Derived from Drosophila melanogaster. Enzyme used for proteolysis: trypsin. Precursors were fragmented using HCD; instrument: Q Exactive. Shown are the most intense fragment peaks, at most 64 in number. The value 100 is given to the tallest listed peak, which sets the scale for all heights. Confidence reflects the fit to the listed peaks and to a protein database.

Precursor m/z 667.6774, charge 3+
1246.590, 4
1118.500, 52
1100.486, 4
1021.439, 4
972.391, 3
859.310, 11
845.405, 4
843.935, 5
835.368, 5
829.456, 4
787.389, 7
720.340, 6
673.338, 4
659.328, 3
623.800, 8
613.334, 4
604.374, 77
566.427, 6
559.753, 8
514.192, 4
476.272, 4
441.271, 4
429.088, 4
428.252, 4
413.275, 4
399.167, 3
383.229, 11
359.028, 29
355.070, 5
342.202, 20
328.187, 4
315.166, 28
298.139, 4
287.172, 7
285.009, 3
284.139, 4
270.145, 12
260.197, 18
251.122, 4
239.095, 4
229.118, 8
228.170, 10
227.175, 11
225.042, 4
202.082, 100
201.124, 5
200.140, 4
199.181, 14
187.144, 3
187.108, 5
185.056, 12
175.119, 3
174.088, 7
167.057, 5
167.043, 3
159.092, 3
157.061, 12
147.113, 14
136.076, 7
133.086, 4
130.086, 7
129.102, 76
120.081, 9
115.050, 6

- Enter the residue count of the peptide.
  17 residues in total.

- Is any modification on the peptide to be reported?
  No modification to report.

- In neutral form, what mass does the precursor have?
  Result 2000.010 Da; calc: (m/z − 1.00728) × 3.

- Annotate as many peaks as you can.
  {"y1+ +K": 147.113, "y2+ +L": 260.197, "y4+ +TD": 476.272, "y6+ +DE": 720.340, "y7+ +D": 835.368, "y8+ +W": 1021.439, "y9+ +P": 1118.500, "y9++": 559.753, "y10+ +K": 1246.590, "y10++": 623.800, "y11++ +V": 673.338, "y13++ +LD": 787.389, "y14++ +I": 843.935, "b2+ +SN": 202.082, "b3+ +I": 315.166, "b4+ +I": 428.252, "y1-H2O+": 129.102, "y1-NH3+": 130.086, "y9-H2O+": 1100.486, "b2-NH3+": 185.056, "b3-NH3+": 298.139, "a2+": 174.088, "a3+": 287.172, "internal II-CO": 199.181, "internal LD-CO": 201.124, "internal II": 227.175, "internal VK": 228.170, "internal LD": 229.118, "internal PW": 284.139, "internal LDV": 328.187, "internal ILD": 342.202, "internal PWD": 399.167, "internal ILDV": 441.271, "internal PWDD": 514.192, "W immonium": 159.092}

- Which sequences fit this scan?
  SNIILDVKPWDDETDLK - near certain

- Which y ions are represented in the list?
  y1, y2, y4, y6, y7, y8, y9, y10, y11, y13 and y14.

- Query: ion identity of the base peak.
  m/z 202.082 is identified as b2+, representing the first 2 residues (SN), charge 1+.